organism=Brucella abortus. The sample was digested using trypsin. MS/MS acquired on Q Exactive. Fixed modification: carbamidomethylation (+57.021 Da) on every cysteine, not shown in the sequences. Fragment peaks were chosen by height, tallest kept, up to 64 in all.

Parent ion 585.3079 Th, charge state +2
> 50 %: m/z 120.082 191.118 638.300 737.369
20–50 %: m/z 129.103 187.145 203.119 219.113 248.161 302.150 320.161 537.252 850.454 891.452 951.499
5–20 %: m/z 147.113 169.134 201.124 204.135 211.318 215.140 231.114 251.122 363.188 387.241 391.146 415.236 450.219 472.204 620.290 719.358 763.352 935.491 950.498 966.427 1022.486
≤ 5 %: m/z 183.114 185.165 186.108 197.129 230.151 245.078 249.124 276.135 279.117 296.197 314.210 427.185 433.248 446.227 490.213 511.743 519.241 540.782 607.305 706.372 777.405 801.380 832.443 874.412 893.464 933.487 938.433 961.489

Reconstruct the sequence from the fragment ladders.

Precursor: m/z 585.3079; charge: 2+; neutral mass: 1168.601 Da.

y series, C-terminal end first, starting from the mass of water plus a proton (19.018):
y1 147.113: +128.095 = K
y2 248.161: +101.048 = T
y3 363.188: +115.027 = D
y4 450.219: +87.031 = S
y5 537.252: +87.033 = S
y6 638.300: +101.048 = T
y7 737.369: +99.069 = V
y8 850.454: +113.085 = L/I
y9 951.499: +101.045 = T
What is left from the last y ion to MH+: 218.11 = a gap (could be A + F, in either order)

Reading from the N-terminal end, the b series starts at a proton (1.007):
b2 219.113: +218.106 = a gap (could be A + F, in either order)
b3 320.161: +101.048 = T
b4 433.248: +113.087 = L/I

What the steps support is (218.106 Da)TLVTSSDTK; they leave the rest open. Any L could be I.

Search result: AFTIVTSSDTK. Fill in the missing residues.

Gap 218.106 -> AF (218.106)
Calculated mass 1168.598 Da; observed 1168.601 Da.

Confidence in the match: 99%
Fragment annotation:
120.082	imm(F)
129.103	y1-H2O+
147.113	y1+
183.114	internal VT-H2O
187.145	internal TI-CO
191.118	a2+
197.129	internal TI-H2O
201.124	internal VT
215.140	internal TI
219.113	b2+
230.151	y2-H2O+
231.114	internal FT-H2O
248.161	y2+
249.124	internal FT
296.197	internal TIV-H2O
302.150	b3-H2O+
314.210	internal TIV
320.161	b3+
363.188	y3+
391.146	internal TSSD
415.236	b4-H2O+
433.248	b4+
450.219	y4+
519.241	y5-H2O+
537.252	y5+
540.782	y10-H2O++
620.290	y6-H2O+
638.300	y6+
719.358	y7-H2O+
737.369	y7+
832.443	y8-H2O+
850.454	y8+
933.487	y9-H2O+
951.499	y9+